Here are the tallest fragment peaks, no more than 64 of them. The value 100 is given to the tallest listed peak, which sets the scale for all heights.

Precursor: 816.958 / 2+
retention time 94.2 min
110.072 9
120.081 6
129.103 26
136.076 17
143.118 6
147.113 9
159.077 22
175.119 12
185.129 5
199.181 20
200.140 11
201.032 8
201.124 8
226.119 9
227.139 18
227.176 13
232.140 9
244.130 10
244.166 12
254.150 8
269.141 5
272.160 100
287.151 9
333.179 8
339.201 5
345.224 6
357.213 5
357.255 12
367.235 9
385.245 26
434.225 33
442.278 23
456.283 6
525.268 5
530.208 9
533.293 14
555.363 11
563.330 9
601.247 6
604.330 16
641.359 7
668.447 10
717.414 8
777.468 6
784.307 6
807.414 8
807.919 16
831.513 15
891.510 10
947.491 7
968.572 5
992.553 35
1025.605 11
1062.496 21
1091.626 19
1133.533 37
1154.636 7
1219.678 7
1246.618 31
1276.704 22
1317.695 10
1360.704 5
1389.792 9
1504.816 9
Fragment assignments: y1+ (175.119), y2+ (232.140), y3+ (345.224), y5+ (563.330), y7+ (777.468), y8+ (891.510), y9+ (992.553), y10+ (1091.626), y11+ (1219.678), y12+ (1276.704), y13+ (1389.792), y14+ (1504.816), b2+ (244.130), b3+ (357.213), b6+ (641.359), b2-H2O+ (226.119), b3-H2O+ (339.201), b5-NH3+ (525.268), imm. F (120.081)
Best candidate: KDIGQVTNTIFALGR
Certainty: secure, 99%
PTMs: none
Explained intensity: 23%
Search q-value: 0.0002
Source protein: Calponin-homology (CH) domain-containing protein (GEV33_013772, A0A8J6L2B6)
Position in protein: 106-120
Observed mass: 1631.901 Da
Order taken from the database: T9-I10, F11-A12

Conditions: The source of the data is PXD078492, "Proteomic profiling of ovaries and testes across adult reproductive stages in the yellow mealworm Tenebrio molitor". Organism(s): Tenebrio molitor. Sample conditions: material: ovary; time: 1 days post-eclosion. The proteins were cleaved with trypsin. Spectra were recorded on Q Exactive HF using HCD fragmentation.